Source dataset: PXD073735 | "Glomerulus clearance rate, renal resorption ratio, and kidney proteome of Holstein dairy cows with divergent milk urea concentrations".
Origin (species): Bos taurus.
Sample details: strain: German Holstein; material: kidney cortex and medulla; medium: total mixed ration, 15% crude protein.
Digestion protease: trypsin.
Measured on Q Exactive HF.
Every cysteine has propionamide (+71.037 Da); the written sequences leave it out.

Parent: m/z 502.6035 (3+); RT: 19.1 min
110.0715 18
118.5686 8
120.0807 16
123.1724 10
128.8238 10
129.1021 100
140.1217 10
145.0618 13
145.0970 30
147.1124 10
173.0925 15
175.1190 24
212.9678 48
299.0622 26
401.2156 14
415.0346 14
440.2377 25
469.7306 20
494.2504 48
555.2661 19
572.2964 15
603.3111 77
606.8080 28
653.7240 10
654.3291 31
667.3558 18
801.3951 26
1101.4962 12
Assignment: TAKPGLHFVDQHR
Confidence: near certain
Modified residues: none; Formula: C67H104N22O18; Mass error: -0.8 ppm; Matched intensity: 46%; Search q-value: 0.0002; Organism: Bos taurus; Order not fixed by the main ion series: T1-A2, P4-L6, Q11-H12
Labelled peaks: 175.12 [y1], 440.24 [y3], 555.27 [y4], 654.33 [y5], 801.40 [y6], 469.73 [y7++], 603.31 [y10++], 667.36 [y11++], 173.09 [b2], 145.10 [a2], 110.07 [imm. H], 120.08 [imm. F]